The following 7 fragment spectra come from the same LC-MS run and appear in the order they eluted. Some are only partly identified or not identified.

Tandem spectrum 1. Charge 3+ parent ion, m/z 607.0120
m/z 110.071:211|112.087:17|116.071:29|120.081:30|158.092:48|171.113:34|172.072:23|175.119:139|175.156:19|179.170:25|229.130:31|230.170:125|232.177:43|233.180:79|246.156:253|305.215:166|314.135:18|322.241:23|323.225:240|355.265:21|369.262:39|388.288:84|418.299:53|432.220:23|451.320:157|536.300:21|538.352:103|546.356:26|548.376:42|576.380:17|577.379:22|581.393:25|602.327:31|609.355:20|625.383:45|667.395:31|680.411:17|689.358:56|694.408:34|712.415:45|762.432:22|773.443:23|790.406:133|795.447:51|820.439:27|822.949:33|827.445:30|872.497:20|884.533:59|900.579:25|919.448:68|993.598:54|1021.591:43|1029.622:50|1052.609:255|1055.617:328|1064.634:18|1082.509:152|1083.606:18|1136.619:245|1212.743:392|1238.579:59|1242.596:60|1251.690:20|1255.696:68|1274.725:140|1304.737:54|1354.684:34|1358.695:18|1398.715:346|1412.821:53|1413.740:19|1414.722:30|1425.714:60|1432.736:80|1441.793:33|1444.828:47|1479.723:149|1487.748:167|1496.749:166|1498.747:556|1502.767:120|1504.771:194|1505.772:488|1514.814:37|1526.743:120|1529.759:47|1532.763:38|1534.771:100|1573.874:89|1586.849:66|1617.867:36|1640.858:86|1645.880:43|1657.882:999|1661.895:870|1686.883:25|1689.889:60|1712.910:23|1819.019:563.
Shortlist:
* [+304.2071]-K[+304.2071]YETSGIGEAR | 0.90
Ion assignments:
- 175.119: y1
- 246.156: y2
- 432.220: y4
- 602.327: y6
- 689.358: y7
- 790.406: y8
- 919.448: y9
- 1082.509: y10
- 369.262: b1++
- 900.579: b2
- 1029.622: b3
- 609.355: b5++
- 1274.725: b6
- 694.408: b7++
- 1444.828: b8
- 1573.874: b9
- 158.092: y1-NH3
- 229.130: y2-NH3
- 1819.019: precursor
- 112.087: imm R-NH3
- 305.215: tag ion

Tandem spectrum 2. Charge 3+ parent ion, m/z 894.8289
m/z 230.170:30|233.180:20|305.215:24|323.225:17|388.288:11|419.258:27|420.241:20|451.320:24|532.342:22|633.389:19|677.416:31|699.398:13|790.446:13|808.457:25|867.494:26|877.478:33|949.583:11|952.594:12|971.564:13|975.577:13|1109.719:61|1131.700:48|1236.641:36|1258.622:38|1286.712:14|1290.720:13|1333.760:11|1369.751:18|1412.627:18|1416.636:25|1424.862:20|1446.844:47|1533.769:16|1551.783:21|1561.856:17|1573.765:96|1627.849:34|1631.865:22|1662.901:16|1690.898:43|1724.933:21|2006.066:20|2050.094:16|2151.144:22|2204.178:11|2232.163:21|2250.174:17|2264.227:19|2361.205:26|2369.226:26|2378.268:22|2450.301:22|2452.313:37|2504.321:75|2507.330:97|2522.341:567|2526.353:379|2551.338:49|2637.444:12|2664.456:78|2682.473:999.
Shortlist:
* [+304.2071]-NLTSSSLNDISDK[+304.2071]PEK[+304.2071] with a sodium ion in place of a proton (+21.982 Da); the site is not settled | 0.40
Ion assignments:
- 451.320: y1
- 677.416: y3
- 1109.719: y4
- 1333.760: y6
- 1446.844: y7
- 2050.094: y13
- 2151.144: y14
- 2264.227: y15
- 419.258: b1
- 532.342: b2
- 633.389: b3
- 1236.641: b9
- 1573.765: b12
- 2006.066: b13
- 2232.163: b15
- 2204.178: a15
- 2682.473: precursor
- 305.215: tag ion

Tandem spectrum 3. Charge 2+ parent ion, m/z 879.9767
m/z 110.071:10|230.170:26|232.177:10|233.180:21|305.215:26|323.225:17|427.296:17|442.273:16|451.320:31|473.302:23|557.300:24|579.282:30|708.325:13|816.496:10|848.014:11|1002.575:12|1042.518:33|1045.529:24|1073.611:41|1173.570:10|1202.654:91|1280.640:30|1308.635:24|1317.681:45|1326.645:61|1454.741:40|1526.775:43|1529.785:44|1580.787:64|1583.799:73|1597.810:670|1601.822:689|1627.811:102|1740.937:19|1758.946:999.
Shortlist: no reliable match

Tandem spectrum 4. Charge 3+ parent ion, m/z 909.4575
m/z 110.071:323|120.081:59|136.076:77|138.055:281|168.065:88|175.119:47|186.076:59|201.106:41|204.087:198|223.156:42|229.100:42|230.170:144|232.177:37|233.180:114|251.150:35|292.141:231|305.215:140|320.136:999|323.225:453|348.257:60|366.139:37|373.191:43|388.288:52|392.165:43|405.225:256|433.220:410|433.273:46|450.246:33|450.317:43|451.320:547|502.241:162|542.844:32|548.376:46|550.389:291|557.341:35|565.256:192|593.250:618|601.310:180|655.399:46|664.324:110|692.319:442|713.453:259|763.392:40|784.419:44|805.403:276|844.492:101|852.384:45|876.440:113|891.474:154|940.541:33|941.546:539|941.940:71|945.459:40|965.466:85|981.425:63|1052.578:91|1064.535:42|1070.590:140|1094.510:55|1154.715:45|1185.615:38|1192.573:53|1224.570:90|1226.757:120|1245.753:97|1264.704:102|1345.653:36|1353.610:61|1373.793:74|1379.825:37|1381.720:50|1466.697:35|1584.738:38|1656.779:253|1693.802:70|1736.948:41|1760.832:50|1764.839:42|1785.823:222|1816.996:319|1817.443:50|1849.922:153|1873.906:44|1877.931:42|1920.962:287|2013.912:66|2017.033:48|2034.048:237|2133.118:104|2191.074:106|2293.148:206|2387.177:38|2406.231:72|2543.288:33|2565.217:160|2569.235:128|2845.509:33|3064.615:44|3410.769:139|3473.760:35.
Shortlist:
* [+304.2071]-QAHLC[+57.0215]VLASN[-17.0265]C[+57.0215]DEPMYVK[+304.2071] | 0.35
Ion assignments:
- 451.320: y1
- 550.389: y2
- 713.453: y3
- 844.492: y4
- 941.546: y5
- 1070.590: y6
- 1185.615: y7
- 1345.653: y8
- 433.273: b1
- 1381.720: b10
- 1656.779: b12
- 1785.823: b13
- 941.940: b14++
- 2013.912: b15
- 1052.578: y6-H2O
- 664.324: y8-H2O++
- 373.191: int(LC[+57.0215]V)
- 392.165: int(PMY)
- 110.071: imm H
- 136.076: imm Y
- 305.215: tag ion

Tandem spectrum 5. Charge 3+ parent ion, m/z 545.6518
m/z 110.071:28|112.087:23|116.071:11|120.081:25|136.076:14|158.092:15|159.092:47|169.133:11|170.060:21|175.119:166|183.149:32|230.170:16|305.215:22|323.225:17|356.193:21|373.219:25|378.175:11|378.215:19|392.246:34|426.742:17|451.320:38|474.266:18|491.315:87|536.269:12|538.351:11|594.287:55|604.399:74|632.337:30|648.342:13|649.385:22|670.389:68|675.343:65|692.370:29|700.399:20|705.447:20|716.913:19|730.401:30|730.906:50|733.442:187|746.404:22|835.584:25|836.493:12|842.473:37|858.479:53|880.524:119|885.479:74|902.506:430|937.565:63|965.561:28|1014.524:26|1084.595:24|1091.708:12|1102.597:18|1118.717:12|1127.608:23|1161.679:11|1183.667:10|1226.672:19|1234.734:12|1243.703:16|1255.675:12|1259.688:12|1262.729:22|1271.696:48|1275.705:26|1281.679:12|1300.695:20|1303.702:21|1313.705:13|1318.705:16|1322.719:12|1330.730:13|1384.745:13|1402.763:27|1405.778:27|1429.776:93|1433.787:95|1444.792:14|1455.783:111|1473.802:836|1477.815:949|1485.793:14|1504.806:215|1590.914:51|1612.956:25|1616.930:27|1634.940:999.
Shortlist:
* [+304.2071]-SVIEPLPVTPTR, carrying a sodium ion in place of a proton (+21.982 Da) at an undetermined site | 0.40
Ion assignments:
- 175.119: y1
- 373.219: y3
- 474.266: y4
- 670.389: y6
- 880.524: y8
- 1243.703: y11
- 392.246: b1
- 491.315: b2
- 604.399: b3
- 965.561: b6
- 1161.679: b8
- 1262.729: b9
- 158.092: y1-NH3
- 356.193: y3-NH3
- 1014.524: y9-NH3
- 1127.608: y10-NH3
- 1226.672: y11-NH3
- 937.565: a6
- 1234.734: a9
- 1634.940: precursor
- 112.087: imm R-NH3
- 305.215: tag ion

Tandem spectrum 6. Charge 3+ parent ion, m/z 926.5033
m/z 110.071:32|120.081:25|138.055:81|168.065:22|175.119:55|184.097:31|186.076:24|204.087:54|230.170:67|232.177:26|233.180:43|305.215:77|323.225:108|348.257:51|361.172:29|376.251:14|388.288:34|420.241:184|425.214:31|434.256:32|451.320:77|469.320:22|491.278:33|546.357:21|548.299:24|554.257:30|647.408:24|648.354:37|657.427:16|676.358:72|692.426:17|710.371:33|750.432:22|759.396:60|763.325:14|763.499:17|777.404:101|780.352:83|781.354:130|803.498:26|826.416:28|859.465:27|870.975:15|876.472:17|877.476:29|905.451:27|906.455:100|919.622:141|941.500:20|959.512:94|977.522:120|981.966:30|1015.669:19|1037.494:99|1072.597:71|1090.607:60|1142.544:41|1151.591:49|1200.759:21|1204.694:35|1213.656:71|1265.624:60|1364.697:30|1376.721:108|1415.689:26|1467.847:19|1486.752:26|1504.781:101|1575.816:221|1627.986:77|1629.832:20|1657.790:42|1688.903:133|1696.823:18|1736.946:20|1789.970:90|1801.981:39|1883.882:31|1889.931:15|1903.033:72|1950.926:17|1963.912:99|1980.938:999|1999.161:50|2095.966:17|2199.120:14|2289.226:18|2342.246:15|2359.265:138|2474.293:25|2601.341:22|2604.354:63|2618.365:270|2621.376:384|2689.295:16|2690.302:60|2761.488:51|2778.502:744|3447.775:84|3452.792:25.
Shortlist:
* [+304.2071]-N[+0.9840]AGQTVTIIAQYK[+304.2071]PEEYSR | 0.99
Ion assignments:
- 175.119: y1
- 425.214: y3
- 554.257: y4
- 780.352: y6
- 420.241: b1
- 491.278: b2
- 548.299: b3
- 676.358: b4
- 777.404: b5
- 876.472: b6
- 977.522: b7
- 1090.607: b8
- 763.325: y6-NH3
- 1486.752: y9-NH3
- 759.396: b5-H2O
- 959.512: b7-H2O
- 1072.597: b8-H2O
- 305.215: tag ion

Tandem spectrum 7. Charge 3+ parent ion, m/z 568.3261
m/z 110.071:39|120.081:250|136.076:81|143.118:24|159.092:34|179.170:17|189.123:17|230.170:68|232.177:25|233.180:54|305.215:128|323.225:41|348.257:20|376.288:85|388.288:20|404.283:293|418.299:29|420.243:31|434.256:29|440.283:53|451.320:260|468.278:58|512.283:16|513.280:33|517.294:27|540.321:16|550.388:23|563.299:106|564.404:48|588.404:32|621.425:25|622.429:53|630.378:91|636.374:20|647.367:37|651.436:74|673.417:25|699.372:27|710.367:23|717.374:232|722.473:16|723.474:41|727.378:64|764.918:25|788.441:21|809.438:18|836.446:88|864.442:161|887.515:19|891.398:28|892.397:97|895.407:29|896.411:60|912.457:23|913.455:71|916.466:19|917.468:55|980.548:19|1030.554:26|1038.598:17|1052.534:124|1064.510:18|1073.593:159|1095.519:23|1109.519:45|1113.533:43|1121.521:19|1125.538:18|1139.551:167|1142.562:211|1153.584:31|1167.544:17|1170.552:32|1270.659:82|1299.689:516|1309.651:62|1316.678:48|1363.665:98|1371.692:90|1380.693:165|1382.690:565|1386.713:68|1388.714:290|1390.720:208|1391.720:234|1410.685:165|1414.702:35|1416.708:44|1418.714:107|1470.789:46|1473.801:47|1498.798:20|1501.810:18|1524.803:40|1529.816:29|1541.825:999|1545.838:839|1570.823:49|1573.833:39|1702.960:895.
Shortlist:
* [+304.2071]-VPEWVDTVK[+304.2071] and a sodium ion in place of a proton (+21.982 Da), position not fixed by the fragments | 0.90
Ion assignments:
- 451.320: y1
- 550.388: y2
- 651.436: y3
- 788.441: y4
- 887.515: y5
- 1073.593: y6
- 1299.689: y8
- 404.283: b1
- 630.378: b3
- 1052.534: b6
- 1153.584: b7
- 376.288: a1
- 1702.960: precursor
- 159.092: imm W
- 305.215: tag ion

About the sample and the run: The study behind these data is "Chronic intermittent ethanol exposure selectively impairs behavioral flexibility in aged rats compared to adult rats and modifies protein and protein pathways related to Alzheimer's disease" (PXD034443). Sample from Rattus norvegicus. Digestion of the proteins employed trypsin. Which instrument? Q Exactive HF.